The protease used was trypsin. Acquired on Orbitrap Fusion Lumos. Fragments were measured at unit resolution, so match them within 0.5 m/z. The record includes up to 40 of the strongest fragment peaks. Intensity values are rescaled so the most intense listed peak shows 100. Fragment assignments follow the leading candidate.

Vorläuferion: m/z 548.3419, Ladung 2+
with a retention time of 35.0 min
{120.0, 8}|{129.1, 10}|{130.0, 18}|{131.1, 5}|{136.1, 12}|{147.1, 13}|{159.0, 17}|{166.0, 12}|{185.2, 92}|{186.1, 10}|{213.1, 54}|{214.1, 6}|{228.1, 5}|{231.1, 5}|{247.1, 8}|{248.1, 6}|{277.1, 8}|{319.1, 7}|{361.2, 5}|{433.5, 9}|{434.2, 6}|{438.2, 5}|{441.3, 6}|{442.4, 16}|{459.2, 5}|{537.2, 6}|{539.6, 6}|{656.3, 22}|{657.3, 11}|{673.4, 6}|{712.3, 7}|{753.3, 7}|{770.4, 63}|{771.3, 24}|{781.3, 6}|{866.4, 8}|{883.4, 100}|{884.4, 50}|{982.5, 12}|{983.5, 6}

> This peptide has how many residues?
It contains 10 residues.

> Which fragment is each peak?
y1: 147.1
y6: 673.4
y7: 770.4
y8: 883.4
y8^2: 442.4
y9: 982.5
b2: 213.1
y1-H2O: 129.1
y1-NH3: 130.0
y6-NH3: 656.3
y7-NH3: 753.3
y8-NH3: 866.4
a2: 185.2
y6-NH3 M+1: 657.3
y7 M+1: 771.3
y8 M+1: 884.4
y9 M+1: 983.5

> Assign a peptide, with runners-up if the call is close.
{"IVLPAIDNIK": "99%"}

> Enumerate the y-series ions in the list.
y1, y6, y7, y8 and y9.

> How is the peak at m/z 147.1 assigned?
At m/z 147.1: y1, corresponding to the last residue (K), charge 1+.